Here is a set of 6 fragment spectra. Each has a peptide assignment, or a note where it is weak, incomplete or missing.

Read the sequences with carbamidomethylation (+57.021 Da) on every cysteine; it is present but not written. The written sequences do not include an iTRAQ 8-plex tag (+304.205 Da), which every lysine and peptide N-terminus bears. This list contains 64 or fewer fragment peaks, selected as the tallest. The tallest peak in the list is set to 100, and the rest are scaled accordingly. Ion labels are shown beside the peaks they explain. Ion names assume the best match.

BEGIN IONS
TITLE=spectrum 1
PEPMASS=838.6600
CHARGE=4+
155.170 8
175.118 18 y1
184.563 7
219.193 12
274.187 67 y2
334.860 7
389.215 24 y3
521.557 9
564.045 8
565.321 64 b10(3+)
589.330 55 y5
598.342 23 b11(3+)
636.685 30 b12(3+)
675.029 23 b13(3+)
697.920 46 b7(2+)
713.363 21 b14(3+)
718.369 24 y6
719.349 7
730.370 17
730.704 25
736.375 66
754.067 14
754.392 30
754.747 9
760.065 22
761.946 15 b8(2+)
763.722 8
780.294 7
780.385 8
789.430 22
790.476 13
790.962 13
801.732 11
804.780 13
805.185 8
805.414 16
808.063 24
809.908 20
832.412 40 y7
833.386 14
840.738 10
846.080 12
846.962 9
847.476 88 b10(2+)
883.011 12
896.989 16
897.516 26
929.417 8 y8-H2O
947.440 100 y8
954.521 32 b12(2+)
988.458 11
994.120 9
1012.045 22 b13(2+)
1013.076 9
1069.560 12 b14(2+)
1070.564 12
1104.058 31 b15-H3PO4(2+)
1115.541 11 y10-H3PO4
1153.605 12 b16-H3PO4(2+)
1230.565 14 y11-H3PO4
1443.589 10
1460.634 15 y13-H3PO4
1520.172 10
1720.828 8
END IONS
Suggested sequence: KRPAAFDQGNVDDDS(ph)VDNESLDVR with an M+1 precursor, probability 0.99

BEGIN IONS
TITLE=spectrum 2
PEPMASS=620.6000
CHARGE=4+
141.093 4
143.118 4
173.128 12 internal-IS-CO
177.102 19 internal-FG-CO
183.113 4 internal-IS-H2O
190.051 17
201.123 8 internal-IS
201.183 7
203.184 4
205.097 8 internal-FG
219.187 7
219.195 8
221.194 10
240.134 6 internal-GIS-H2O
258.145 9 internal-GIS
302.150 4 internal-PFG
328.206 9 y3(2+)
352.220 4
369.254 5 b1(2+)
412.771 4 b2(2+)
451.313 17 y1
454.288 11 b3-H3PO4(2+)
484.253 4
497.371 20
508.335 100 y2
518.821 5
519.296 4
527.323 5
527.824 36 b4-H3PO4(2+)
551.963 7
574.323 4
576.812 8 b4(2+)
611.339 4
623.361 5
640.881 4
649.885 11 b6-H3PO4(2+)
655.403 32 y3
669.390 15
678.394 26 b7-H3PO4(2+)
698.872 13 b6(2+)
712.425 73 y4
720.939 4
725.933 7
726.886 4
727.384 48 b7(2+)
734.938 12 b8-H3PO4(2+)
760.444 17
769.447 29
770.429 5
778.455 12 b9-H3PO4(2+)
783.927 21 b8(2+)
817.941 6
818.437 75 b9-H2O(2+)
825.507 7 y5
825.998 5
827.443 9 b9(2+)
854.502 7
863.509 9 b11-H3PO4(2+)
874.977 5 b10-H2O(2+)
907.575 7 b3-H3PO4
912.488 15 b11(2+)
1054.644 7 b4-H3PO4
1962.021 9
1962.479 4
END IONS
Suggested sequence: KST(ph)FPFGISLGFGK with an M+1 precursor, probability 0.75; or KS(ph)TFPFGISLGFGK with an M+1 precursor, probability 0.25
These differ only in where the modification sits.

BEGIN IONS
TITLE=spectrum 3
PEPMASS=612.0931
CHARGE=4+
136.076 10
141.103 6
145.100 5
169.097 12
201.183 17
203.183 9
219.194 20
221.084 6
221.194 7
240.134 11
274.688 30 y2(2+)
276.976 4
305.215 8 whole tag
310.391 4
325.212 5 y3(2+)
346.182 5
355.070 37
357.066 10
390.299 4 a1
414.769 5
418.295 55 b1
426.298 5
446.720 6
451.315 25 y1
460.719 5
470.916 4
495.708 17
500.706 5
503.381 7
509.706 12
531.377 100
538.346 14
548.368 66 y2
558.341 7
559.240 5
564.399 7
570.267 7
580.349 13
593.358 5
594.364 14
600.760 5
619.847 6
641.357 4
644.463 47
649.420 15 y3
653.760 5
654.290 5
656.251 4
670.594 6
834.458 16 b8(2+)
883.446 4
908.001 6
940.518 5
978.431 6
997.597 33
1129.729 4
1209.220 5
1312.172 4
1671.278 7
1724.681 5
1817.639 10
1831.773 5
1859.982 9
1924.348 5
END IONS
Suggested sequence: LT(ph)KRSIS(ph)LETPK, probability 0.40; or LT(ph)KRS(ph)ISLETPK, probability 0.35; or LTKRS(ph)IS(ph)LETPK, probability 0.20
These differ only in where the modification sits.

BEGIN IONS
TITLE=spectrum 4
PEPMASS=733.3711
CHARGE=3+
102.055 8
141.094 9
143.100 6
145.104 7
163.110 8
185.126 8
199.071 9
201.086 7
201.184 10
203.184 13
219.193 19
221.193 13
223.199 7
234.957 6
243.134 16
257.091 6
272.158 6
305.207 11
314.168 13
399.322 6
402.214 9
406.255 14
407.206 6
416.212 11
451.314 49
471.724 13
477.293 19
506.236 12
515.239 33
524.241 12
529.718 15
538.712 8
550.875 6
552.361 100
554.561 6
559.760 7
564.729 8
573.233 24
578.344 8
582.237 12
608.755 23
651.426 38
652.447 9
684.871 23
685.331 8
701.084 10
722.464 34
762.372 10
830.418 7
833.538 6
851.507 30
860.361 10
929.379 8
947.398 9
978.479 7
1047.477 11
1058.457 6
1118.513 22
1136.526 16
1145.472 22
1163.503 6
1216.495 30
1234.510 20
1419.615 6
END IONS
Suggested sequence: no reliable match

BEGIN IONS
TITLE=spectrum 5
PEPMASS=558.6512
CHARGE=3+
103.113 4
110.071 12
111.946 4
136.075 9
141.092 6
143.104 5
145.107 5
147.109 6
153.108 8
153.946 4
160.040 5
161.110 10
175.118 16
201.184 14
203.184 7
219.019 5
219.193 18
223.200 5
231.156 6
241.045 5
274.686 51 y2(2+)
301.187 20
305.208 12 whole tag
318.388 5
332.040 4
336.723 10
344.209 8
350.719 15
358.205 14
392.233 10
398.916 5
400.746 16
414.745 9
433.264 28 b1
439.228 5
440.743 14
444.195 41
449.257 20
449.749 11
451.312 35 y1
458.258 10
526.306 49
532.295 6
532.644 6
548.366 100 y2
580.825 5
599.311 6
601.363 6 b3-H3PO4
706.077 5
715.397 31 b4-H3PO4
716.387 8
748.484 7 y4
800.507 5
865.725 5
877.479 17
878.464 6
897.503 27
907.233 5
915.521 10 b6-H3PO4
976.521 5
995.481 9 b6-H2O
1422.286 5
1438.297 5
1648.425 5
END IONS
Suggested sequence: QVS(ph)NISLPK, probability 0.99

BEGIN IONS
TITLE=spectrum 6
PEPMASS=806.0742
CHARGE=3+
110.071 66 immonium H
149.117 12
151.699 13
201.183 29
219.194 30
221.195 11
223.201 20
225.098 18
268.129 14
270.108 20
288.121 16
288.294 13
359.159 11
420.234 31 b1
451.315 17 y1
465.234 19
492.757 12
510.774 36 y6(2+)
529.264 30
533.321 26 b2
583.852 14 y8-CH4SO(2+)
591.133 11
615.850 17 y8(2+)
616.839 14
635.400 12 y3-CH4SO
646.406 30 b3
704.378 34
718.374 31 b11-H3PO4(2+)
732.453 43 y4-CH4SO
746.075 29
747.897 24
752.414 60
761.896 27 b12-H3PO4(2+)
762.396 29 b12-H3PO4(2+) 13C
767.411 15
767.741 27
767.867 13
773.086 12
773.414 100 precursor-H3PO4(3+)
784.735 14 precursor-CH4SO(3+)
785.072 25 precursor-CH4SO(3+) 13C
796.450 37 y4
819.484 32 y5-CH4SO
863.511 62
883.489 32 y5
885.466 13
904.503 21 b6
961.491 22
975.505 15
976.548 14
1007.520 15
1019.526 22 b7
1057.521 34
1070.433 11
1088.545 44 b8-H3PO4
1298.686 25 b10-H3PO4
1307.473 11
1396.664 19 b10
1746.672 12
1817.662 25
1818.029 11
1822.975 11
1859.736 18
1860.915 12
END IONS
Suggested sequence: DLLSGNDS(ph)PLHSPTM(ox)K, probability 0.98

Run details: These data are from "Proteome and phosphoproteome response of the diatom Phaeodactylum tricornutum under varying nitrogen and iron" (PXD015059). Sample species: Phaeodactylum tricornutum. Measurements were performed with LTQ Orbitrap Velos as the instrument.